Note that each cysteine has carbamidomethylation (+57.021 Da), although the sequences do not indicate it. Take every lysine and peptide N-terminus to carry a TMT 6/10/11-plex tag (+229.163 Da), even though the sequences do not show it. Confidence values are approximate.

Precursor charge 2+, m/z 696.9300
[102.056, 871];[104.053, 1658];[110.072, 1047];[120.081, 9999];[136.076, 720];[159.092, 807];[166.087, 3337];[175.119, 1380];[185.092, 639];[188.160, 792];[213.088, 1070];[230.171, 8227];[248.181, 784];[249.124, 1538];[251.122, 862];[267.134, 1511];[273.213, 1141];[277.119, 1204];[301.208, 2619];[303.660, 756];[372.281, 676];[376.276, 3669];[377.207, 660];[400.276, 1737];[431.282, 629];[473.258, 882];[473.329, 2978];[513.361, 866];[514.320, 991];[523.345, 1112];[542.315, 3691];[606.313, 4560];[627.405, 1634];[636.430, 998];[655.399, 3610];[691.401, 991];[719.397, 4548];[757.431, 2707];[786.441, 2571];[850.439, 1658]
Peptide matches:
#1 AVLEDIFK - very strong, 99%
Calculated mass: 1391.8430 Da; Bond coverage: 6 of 7; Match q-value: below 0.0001; From protein: Peptidyl-prolyl cis-trans isomerase FKBP7 (Fkbp7, O54998); Location: 188-195; Residues whose order the peaks leave open: E4-D5
Ion assignments: 120.08 is immonium F, 230.17 is intact tag, 376.28 is y1, 757.43 is b5, 301.21 is b1, 400.28 is b2, 273.21 is a1, 523.35 is y2, 636.43 is y3, 102.06 is immonium E, 513.36 is b3, 372.28 is a2

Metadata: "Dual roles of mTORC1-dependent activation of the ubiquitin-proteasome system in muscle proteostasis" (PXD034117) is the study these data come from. The sample material stems from Mus musculus. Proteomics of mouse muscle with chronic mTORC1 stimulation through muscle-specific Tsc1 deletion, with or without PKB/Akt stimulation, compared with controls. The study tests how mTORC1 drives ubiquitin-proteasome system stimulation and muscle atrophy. The sample: material: skeletal muscle. The sample was digested using trypsin. What were the spectra measured on? Q Exactive HF.